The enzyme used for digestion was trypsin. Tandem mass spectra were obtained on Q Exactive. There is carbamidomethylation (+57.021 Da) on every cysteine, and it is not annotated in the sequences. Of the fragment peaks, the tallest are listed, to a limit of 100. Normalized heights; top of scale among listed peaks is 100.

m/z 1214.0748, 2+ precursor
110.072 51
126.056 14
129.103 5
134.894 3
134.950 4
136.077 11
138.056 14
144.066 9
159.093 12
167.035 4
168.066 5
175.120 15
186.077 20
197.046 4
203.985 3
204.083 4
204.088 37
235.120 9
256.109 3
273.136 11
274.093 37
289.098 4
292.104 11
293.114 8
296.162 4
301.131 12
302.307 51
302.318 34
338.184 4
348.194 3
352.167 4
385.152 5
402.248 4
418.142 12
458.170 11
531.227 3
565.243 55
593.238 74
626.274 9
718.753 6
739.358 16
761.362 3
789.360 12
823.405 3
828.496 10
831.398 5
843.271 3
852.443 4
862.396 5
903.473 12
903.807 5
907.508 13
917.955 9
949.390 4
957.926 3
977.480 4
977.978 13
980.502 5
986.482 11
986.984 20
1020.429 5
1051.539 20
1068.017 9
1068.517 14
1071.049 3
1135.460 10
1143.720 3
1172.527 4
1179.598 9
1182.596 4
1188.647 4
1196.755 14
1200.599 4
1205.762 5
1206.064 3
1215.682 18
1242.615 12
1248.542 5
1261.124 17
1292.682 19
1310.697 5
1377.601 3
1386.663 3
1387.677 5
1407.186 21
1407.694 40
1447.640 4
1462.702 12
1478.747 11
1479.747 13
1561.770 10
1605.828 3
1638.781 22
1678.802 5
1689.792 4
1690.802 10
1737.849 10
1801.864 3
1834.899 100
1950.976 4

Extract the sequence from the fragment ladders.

Given a precursor m/z of 1214.0748 and a charge of 2+, the neutral mass equals 2426.135 Da.

Here is the y series, read from the C-terminus and starting from water plus a proton (19.018):
y1 175.120: +156.102 = R
y2 338.184: +163.064 = Y
y4 626.274: +288.090 = maybe C(+57.02) + Q; order not shown
y5 739.358: +113.084 = L/I
y6 852.443: +113.085 = L/I
y7 980.502: +128.059 = Q
y8 1051.539: +71.037 = A
y9 1179.598: +128.059 = Q
y10 1292.682: +113.084 = L/I
y(n) 1478.747: +186.065 = maybe W, or A + D, or E + G; order not shown
y(n) 1638.781: +160.034 = C(+57.02)
y(n) 1737.849: +99.068 = V
y(n) 1834.899: +97.050 = P
Last y -> MH+ (whole peptide): 592.24 = a gap (residues unknown)

Reading from the N-terminal end, the b series starts at a proton (1.007):
b2 293.114: +292.107 = maybe E + Y; order not shown
b4 593.238: +300.124 = maybe H + Y, or N + W; order not shown
b6 789.360: +196.122 = maybe P + V; order not shown
b7 949.390: +160.030 = C(+57.02)
b8 1020.429: +71.039 = A
b9 1135.460: +115.031 = D
b10 1248.542: +113.082 = L/I
b12 1447.640: +199.098 = maybe A + Q; order not shown
b(n) 1801.864: +354.224 = a gap (residues unknown)

From these steps alone: <gap 292.107><gap 300.124>PVCADLQAQLL<gap 288.090>YR. Mass does not tell L from I, so L stands for either.

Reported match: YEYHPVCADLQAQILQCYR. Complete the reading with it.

The gap of 292.107 is YE, calculated 292.106.
The gap of 300.124 is YH, calculated 300.122.
The gap of 288.090 is QC[+57.0215], calculated 288.089.
Calculated mass 2426.115 Da; observed 2426.135 Da.

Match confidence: very high
Annotated peaks: 110.07 = immonium H | 136.08 = immonium Y | 175.12 = y(1) | 235.12 = internal HP | 273.14 = internal YH-CO | 289.10 = internal QC | 293.11 = b(2) | 301.13 = internal YH | 338.18 = y(2) | 565.24 = a(4) | 593.24 = b(4) | 626.27 = y(4) | 739.36 = y(5) | 761.36 = a(6) | 789.36 = b(6) | 852.44 = y(6) | 917.96 = y(15)++ | 949.39 = b(7) | 977.48 = y(16)-H2O++ | 977.98 = y(16)-NH3++ | 980.50 = y(7) | 986.48 = y(16)++ | 986.98 = y(16)++ iso1 | 1020.43 = b(8) | 1051.54 = y(8) | 1068.02 = y(17)++ | 1068.52 = y(17)++ iso1 | 1135.46 = b(9) | 1179.60 = y(9) | 1248.54 = b(10) | 1292.68 = y(10) | 1447.64 = b(12) | 1478.75 = y(12) | 1479.75 = y(12) iso1 | 1638.78 = y(13) | 1737.85 = y(14) | 1801.86 = b(15) | 1834.90 = y(15)